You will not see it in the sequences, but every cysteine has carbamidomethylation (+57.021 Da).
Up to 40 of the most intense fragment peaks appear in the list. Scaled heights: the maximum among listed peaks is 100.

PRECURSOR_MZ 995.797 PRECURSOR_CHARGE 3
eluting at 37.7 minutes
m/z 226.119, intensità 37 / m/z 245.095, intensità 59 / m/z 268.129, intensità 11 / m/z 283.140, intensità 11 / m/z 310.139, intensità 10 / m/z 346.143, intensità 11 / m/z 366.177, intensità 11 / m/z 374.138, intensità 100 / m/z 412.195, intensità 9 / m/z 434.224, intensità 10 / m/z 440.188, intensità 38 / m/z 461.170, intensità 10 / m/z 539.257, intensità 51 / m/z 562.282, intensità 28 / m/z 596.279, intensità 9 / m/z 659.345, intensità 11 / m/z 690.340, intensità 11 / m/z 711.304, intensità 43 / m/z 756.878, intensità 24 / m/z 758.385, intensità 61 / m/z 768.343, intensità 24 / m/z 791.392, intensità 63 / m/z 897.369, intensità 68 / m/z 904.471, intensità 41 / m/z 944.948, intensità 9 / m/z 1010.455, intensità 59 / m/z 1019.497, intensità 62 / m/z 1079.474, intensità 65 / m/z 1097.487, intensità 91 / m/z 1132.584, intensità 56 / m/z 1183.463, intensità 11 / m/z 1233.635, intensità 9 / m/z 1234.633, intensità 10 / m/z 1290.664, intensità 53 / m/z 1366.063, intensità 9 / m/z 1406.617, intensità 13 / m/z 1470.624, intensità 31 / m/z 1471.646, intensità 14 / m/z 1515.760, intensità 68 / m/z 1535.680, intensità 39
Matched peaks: 434.224 is y4, 562.282 is y5 +Q, 690.340 is y6 +Q, 791.392 is y7 +T, 904.471 is y8 +I, 1019.497 is y9 +D, 1132.584 is y10 +L, 1233.635 is y11 +T, 1290.664 is y12 +G, 1515.760 is y14 +PQ, 758.385 is y14 2+, 944.948 is y17 2+ +PM[+15.9949]E, 440.188 is b4, 539.257 is b5 +V, 596.279 is b6 +G, 711.304 is b7 +N[+0.9840], 897.369 is b9 +GE, 1010.455 is b10 +I, 1097.487 is b11 +S, 1470.624 is b14 +PM[+15.9949]E, 1079.474 is b11-H2O, 1406.617 is b14-CH4SO, 412.195 is a4, 226.119 is PQ internal, 245.095 is PM[+15.9949] internal, 283.140 is PQG internal, 374.138 is PM[+15.9949]E internal, 461.170 is SPM[+15.9949]E internal, 1234.633 is y11 13C
Sequences that fit:
- TSNHVGN[+0.9840]GEISPM[+15.9949]EPQGTLDITQQDTAK | good
Mods: deamidation on N7 and oxidation on M13; Elemental formula: C122H197N35O50S; Calculated mass: 2984.3669 Da; Protein: AT-rich interactive domain-containing protein 2 (ARID2, Q68CP9); Organism: Homo sapiens; Measured neutral mass: 2984.369 Da; Residues whose order the peaks leave open: T1-H4, G8-E9, P12-E14, P15-Q16, D25-K28

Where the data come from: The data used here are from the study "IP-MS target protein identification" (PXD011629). Antibody cross-linked to CNBr-activated Sepharose 4B, pull-down from membrane or nuclear extracts; target band excised from Coomassie-stained SDS-PAGE, in-gel digested; LC-MS/MS on Q Exactive or LTQ Orbitrap Velos. Protease: trypsin. How were the ions fragmented? By HCD.